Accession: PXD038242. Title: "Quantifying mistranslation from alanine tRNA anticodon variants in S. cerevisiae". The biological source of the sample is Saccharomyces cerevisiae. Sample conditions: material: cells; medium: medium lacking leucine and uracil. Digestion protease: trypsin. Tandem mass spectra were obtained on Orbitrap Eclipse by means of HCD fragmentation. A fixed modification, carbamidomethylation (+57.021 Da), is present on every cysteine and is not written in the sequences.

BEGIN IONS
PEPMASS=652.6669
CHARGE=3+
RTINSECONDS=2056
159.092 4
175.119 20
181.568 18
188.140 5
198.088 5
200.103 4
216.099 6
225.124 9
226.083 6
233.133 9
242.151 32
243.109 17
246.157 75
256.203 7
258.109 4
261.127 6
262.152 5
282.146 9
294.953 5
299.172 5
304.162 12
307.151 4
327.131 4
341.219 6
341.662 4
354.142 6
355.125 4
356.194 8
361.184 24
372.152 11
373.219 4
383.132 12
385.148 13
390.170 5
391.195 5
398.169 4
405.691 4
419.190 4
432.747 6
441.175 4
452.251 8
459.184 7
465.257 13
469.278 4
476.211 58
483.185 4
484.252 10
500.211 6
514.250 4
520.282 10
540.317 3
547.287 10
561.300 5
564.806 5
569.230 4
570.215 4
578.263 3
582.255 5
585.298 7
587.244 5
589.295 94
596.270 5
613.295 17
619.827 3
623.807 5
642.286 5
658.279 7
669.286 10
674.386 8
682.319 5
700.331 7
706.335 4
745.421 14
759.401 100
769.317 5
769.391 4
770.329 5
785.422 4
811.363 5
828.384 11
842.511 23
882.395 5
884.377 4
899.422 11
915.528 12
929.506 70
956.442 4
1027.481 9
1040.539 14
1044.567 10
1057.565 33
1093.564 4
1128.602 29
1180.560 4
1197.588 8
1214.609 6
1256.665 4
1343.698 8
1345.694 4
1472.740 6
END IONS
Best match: IQNQESQAQK[Acetyl]K[Acetyl]IDDAR
Reliability: 90%
Monoisotopic mass: 1954.9708 Da; Mass error: +4.1 ppm; Backbone bonds with an ion: 14 of 15; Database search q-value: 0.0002; Organism: Saccharomyces cerevisiae; Precursor neutral mass: 1954.979 Da; Order taken from the database: I1-Q2
Assignments:
y_1	175.119
internal SQ-H2O	198.088
internal QA	200.103
internal SQ	216.099
b_2-NH3	225.124
b_2	242.151
internal QN	243.109
y_2	246.157
internal QE	258.109
internal QK[Acetyl]	299.172
internal K[Acetyl]K[Acetyl]	341.219
internal NQE-H2O	354.142
b_3	356.194
y_3	361.184
internal NQE	372.152
y_4-NH3	459.184
y_7++	465.257
internal QK[Acetyl]K[Acetyl]	469.278
y_4	476.211
b_4	484.252
internal QNQE	500.211
internal K[Acetyl]IDD	514.250
y_8-H2O++	520.282
internal AQK[Acetyl]K[Acetyl]	540.317
y_9++	564.806
a_5	585.298
y_5	589.295
b_5-NH3	596.270
b_5	613.295
y_10-H2O++	619.827
b_6-H2O	682.319
b_6	700.331
y_6	759.401
b_7-NH3	811.363
b_7	828.384
b_8-NH3	882.395
b_8	899.422
y_7	929.506
b_9	1027.481
y_8-NH3	1040.539
y_8	1057.565
y_9	1128.602
b_10-NH3	1180.560
b_10	1197.588
y_10	1256.665
y_11	1343.698
y_12	1472.740